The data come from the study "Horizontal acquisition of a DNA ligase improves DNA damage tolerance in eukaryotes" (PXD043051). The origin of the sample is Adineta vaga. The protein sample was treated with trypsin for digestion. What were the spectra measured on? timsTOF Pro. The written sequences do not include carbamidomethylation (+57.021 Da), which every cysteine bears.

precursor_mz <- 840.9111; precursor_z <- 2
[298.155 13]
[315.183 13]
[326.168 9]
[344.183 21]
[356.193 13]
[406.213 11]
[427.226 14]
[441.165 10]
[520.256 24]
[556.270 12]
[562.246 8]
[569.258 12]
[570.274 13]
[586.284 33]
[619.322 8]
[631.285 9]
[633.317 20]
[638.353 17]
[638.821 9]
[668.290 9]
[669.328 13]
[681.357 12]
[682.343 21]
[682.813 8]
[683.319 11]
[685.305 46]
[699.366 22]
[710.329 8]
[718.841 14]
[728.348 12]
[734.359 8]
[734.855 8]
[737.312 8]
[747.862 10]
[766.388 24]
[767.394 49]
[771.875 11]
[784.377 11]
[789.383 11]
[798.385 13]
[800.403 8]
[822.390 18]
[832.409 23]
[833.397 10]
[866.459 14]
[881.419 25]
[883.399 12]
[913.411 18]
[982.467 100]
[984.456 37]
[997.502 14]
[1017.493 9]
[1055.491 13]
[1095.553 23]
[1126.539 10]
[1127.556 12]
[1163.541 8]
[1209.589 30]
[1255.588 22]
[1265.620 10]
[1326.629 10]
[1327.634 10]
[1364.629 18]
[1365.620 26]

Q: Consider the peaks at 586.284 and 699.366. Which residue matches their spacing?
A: The match is leucine or isoleucine (L/I): gap 113.082, residue mass 113.084.

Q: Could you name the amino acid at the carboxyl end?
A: Lysine (K)

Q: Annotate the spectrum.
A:
- y3 +CVK, 406.213
- y4 +N, 520.256
- y5 +V, 619.322
- y6 +F, 766.388
- y7 +D, 881.419
- y8 +T, 982.467
- y9 +I, 1095.553
- y10 +N, 1209.589
- y11 2+ +Q, 669.328
- y13 2+ +TE, 784.377
- b3 +LTE, 344.183
- b5 +QN, 586.284
- b6 +I, 699.366
- b3-H2O, 326.168
- b5-NH3, 569.258
- b6-H2O, 681.357
- b6-NH3, 682.343
- parent-NH3 2+, 832.409

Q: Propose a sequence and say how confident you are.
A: LTEQNITDFVNCVK, 0.90
Another precursor seems to contribute: NIQAEEMVEFSSGLK [z=2] - b3 356.193, b5 556.270, y6 638.353, y7 767.394, y8 866.459, y9 997.502, y10 1126.539, y11 1255.588, y12 1326.629